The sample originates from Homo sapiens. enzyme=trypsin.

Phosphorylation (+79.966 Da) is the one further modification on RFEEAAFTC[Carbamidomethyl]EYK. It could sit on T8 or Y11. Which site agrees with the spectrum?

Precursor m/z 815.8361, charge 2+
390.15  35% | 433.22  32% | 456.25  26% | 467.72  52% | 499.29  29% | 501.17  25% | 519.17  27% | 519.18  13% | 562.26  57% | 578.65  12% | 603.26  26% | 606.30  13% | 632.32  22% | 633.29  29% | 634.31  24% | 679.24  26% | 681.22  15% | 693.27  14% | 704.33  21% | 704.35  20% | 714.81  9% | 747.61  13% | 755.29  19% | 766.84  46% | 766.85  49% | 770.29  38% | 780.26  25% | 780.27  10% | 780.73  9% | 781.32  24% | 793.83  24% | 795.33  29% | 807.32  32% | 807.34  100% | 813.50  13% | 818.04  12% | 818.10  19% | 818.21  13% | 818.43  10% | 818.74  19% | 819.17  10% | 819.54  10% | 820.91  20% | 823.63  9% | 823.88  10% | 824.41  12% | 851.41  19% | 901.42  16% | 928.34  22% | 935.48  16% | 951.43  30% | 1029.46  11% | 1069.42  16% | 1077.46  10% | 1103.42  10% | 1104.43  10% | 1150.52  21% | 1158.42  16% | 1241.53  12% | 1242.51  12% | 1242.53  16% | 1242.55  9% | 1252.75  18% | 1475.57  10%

It is Y11, and not T8, that fits y2 at 390.15, y3 at 519.18 and b10 at 1241.53. Site: Y11. Peptide: RFEEAAFTC[Carbamidomethyl]EY[Phospho]K.

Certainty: near certain, 99%
What each peak is:
562.26	b4
467.72	b8-H2O^2+
766.84	parent-H3PO4^2+
390.15	y2
433.22	b3
807.32	parent-NH3^2+
633.29	b5
501.17	y3-H2O
704.33	b6
851.41	b7
1069.42	y8
1242.53	b10 iso1
519.18	y3
1241.53	b10
780.27	y5